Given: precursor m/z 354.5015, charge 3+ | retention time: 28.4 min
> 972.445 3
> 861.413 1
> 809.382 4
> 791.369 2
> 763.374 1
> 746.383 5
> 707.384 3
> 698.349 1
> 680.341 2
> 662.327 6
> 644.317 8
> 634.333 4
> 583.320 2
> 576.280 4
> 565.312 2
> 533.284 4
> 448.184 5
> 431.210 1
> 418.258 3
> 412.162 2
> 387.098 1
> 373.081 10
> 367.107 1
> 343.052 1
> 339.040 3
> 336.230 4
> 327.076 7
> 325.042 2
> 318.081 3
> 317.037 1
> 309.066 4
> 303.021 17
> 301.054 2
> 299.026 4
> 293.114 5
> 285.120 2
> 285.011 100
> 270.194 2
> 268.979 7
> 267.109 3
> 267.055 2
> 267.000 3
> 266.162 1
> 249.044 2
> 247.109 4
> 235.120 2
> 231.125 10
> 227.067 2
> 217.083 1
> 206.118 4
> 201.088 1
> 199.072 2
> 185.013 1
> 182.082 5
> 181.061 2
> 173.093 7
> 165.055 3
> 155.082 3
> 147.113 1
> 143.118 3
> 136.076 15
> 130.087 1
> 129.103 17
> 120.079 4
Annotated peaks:
* 182.082 = y1
* 448.184 = y3
* 576.280 = y4
* 746.383 = y6
* 861.413 = y7
* 431.210 = y7++
* 201.088 = b2
* 293.114 = y2-H2O
* 972.445 = y8-H2O
* 173.093 = a2
* 136.076 = immonium Y
Candidate: AEDGLKHEY [confident, 99%]
Error: +0.1 ppm
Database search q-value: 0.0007
Residues whose order the peaks leave open: A1-E2, G4-L5, H7-E8

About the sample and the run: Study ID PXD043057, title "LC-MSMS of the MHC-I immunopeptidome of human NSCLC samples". Sample: Homo sapiens. These peptides were analyzed without prior protease digestion. Tandem mass spectra were obtained on orbitrap.